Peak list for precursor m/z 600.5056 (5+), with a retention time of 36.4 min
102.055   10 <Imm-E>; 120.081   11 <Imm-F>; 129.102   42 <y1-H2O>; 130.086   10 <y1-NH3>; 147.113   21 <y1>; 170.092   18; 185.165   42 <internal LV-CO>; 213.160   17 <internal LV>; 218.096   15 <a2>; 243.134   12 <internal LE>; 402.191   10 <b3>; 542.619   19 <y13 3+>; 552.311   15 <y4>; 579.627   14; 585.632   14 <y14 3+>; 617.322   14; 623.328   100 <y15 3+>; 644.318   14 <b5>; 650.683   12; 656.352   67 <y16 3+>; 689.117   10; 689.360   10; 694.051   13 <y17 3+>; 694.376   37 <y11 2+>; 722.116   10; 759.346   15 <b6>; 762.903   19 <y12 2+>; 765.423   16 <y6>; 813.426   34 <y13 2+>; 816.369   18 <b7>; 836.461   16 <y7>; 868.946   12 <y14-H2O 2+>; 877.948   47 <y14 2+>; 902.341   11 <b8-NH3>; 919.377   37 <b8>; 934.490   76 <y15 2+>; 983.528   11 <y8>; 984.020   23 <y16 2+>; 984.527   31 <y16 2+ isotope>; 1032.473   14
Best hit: NMRLEDGCLVLETHFEKFANVNYKK
Confidence: very strong, 99%
PTMs: none; Chemical formula: C133H208N36O39S2; Mass error: +2.5 ppm; Explained intensity: 89%; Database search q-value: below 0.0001; Protein's organism: Akkermansia muciniphila; Order not shown by the fragments: N1-R3, L4-E5, F15-K17, N20-V21, N22-K24

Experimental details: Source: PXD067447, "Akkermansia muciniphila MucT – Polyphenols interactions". The sample comes from Akkermansia muciniphila ATCC BAA-835. Proteolytic enzyme: trypsin. Note that the data were acquired on Orbitrap Exploris 480 with HCD fragmentation.